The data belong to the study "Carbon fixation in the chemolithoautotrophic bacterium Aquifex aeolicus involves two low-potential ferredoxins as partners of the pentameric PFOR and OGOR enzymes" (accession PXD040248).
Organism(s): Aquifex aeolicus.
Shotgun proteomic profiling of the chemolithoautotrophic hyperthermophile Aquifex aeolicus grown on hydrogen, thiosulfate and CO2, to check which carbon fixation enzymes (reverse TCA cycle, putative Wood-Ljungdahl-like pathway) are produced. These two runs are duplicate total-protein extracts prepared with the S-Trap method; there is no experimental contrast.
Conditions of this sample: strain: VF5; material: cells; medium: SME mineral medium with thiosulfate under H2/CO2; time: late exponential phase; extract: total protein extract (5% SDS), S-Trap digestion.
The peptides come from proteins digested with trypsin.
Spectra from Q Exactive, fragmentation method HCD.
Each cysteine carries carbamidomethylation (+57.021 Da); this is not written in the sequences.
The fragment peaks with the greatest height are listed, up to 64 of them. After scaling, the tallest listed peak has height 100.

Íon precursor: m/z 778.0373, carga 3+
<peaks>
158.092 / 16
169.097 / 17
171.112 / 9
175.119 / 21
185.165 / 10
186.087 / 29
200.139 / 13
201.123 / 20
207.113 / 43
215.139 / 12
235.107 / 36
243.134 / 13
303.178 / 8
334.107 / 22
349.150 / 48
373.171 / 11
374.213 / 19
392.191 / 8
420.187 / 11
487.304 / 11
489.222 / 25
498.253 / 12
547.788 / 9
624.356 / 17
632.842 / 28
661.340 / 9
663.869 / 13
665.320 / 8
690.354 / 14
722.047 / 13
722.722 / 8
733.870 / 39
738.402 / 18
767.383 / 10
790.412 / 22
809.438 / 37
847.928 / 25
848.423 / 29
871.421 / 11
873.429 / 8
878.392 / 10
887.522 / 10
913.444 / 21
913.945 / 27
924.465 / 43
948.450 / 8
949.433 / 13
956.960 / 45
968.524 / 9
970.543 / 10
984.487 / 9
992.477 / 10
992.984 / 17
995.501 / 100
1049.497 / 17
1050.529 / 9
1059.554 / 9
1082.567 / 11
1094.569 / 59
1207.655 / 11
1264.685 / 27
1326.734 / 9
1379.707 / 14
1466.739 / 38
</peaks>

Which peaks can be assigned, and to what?
y_1-NH3 = 158.092, GL internal = 171.112, y_1 = 175.119, AN internal = 186.087, IS internal = 201.123, a_2 = 207.113, b_2 = 235.107, y_2 = 303.178, SMD internal = 334.107, b_3 = 349.150, ISDG internal = 373.171, y_3 = 374.213, a_4 = 392.191, b_4 = 420.187, y_4 = 487.304, y_9++ = 498.253, y_10++ = 547.788, y_5 = 624.356, y_12++ = 632.842, y_13++ = 690.354, y_14++ = 733.870, y_6 = 738.402, y_15++ = 790.412, y_7 = 809.438, y_16++ = 847.928, y_16++ M+1 = 848.423, y_17++ = 913.444, y_17++ M+1 = 913.945, y_8 = 924.465, y_18-NH3++ = 948.450, y_18++ = 956.960, y_19++ = 992.477, y_19++ M+1 = 992.984, y_9 = 995.501, y_20++ = 1049.497, y_10 = 1094.569, y_11 = 1207.655, y_12 = 1264.685, y_13 = 1379.707, y_14 = 1466.739

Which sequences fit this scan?
YANASMDISDGLVADANHLAQR
ID confidence: 99%

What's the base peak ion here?
Peak at m/z 995.501, assigned y_9: the last 9 residues (ADANHLAQR), charge 1+.

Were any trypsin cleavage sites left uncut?
It has none.

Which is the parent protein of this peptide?
Thiamine-monophosphate kinase (thiL, O67883), residues 201 to 222.

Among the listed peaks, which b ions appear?
b2, b3 and b4.